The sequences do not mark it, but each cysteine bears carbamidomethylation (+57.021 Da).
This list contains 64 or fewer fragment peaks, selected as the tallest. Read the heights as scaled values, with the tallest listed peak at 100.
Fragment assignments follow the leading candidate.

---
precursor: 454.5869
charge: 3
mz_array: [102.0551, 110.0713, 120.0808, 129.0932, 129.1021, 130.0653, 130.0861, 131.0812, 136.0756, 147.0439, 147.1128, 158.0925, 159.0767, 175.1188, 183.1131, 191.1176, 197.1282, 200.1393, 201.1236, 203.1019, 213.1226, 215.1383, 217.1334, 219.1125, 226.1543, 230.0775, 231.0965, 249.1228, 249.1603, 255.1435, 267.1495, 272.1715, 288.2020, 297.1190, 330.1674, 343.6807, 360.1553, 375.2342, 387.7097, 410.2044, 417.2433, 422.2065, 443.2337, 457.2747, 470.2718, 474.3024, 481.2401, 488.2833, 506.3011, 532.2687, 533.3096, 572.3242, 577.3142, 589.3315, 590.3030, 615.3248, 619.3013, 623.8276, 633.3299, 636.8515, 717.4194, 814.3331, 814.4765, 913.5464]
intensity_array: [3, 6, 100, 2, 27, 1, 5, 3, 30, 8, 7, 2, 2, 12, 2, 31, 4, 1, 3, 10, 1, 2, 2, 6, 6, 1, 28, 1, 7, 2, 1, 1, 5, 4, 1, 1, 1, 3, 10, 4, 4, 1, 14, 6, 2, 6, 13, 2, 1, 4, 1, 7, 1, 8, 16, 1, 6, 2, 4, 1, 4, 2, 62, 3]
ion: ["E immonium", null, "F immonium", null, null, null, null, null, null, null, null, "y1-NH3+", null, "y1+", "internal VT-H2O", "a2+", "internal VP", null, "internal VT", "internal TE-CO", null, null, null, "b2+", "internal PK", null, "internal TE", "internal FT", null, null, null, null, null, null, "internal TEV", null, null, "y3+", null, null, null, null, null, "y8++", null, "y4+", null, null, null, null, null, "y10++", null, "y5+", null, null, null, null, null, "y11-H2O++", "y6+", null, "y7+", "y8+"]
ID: AFTEVPKDVTVR
Reliability: high, 99%
Monoisotopic mass: 1360.7351 Da | Intensity explained: 60% | Bonds covered: 8 of 11 | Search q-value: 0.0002 | Protein: V-set and transmembrane domain-containing protein 2B (VSTM2B, A6NLU5) | Residues: 29-40 | Cleavage: one end was not made by the enzyme | Order taken from the database: A1-F2, T3-E4, T10-V11

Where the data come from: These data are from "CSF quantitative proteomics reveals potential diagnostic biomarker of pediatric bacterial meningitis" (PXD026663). The sample analysed here came from Homo sapiens. Label-free proteomics of cerebrospinal fluid from children with bacterial meningitis, viral meningitis and non-infected hospital controls. The aim is to find proteins that distinguish bacterial meningitis from the other groups as diagnostic biomarkers. Cleavage enzyme: trypsin. Instrument = Q Exactive. Processing: isotope clusters collapsed and converted to charge 1; other peaks left as measured.